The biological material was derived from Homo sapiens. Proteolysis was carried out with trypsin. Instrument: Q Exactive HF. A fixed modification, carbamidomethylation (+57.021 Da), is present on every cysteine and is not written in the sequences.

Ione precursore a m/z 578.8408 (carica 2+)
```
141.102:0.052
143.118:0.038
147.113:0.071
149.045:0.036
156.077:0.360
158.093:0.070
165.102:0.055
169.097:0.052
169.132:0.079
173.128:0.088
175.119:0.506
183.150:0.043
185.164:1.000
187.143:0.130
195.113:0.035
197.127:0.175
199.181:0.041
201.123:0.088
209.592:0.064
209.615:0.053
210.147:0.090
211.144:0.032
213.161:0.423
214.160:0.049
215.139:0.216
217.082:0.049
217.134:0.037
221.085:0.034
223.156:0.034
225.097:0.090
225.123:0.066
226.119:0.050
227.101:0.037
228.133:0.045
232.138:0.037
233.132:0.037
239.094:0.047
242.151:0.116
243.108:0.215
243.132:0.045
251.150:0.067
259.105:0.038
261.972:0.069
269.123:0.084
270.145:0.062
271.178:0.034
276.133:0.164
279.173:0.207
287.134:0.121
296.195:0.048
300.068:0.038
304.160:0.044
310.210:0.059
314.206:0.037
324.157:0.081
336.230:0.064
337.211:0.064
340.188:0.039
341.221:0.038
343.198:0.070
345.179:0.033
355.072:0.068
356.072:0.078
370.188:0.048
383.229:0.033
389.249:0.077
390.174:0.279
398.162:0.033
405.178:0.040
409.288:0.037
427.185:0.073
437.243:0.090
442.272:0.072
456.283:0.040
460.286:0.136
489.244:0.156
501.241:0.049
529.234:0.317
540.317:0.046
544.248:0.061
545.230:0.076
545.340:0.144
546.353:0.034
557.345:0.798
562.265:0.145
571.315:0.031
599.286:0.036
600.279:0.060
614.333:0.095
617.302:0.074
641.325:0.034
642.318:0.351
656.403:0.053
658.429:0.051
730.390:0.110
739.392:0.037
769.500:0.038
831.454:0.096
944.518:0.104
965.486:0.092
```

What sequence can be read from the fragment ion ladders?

Precursor: m/z 578.8408; charge: 2+; neutral mass: 1155.667 Da.

y ions, from the C-terminus, starting at water plus a proton (19.018):
y1 156.077: +137.059 = H
y2 243.108: +87.031 = S
y3 390.174: +147.066 = F
y4 489.244: +99.070 = V
y5 617.302: +128.058 = Q
y6 730.390: +113.088 = L/I
y8 944.518: +214.128 = perhaps L/I + T (order unknown)
Last y ion to whole peptide (MH+): 212.16 = perhaps L/I + V (order unknown)

The steps fix <212.16><214.128>LQVFSH, where a mass stands for residues that they leave open. L stands for leucine or isoleucine, which have the same mass.

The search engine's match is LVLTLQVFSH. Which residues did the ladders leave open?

Gap 212.16 -> LV (212.152)
Gap 214.128 -> LT (214.132)
Total: 1155.665 Da calculated, 1155.667 Da from the precursor.

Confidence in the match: 98%
Ions assigned:
185.164: a2
213.161: b2
156.077: y1
390.174: y3
243.108: y2
489.244: y4
730.390: y6
944.518: y8
225.097: y2-H2O
617.302: y5
343.198: internal TLQ
600.279: y5-NH3
296.195: internal VLT-H2O
456.283: internal LTLQ
314.206: internal VLT
409.288: b4-H2O
599.286: y5-H2O